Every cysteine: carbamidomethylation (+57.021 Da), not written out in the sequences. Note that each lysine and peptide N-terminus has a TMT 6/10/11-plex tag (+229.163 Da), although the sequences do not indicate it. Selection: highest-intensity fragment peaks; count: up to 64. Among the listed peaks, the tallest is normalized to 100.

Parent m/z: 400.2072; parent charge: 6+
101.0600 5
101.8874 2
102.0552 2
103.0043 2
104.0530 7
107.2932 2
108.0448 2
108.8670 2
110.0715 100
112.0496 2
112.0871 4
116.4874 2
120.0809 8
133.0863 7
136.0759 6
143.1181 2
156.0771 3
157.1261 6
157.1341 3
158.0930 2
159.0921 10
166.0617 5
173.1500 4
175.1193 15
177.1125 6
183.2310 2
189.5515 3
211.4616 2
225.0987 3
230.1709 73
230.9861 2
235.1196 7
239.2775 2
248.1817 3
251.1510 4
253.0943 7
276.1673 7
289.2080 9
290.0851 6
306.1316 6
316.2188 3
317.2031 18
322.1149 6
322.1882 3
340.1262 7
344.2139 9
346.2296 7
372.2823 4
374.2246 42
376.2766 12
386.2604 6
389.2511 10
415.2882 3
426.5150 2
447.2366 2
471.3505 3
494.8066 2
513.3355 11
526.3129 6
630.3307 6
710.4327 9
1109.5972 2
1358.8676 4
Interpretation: SGVSDHWALDDHHALHLTR
P(correct): 0.90
Elemental formula: C102[13C]4H159N32[15N]O31 | Monoisotopic mass: 2395.1984 Da | Precursor error: +0.5 ppm | Intensity explained: 66% | Backbone bonds with an ion: 7 of 18 | From protein: Methylcrotonoyl-CoA carboxylase beta chain, mitochondrial (MCCC2, Q9HCC0) | Position in protein: 270-288 | Stretches of unproven order: V3-H13, A14-L15
Ion assignments: 110.0715 imm. H, 230.1709 cleaved tag, 374.2246 b2, 317.2031 b1, 175.1193 y1, 159.0921 imm. W, 389.2511 y3, 289.2080 a1, 710.4327 y6, 276.1673 y2, 340.1262 internal SDH, 346.2296 a2, 253.0943 internal DH, 322.1149 internal SDH-H2O, 526.3129 y4, 112.0871 imm. R-NH3, 251.1510 internal LH, 322.1882 internal HAL, 225.0987 internal DH-CO, 158.0930 y1-NH3

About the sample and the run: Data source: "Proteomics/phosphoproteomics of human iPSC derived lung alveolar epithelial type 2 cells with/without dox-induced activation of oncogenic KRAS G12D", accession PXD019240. organism=Homo sapiens. The digest was prepared with trypsin. Acquisition instrument: Q Exactive HF-X. Charge deconvolution was applied to those fragments whose charge was readable.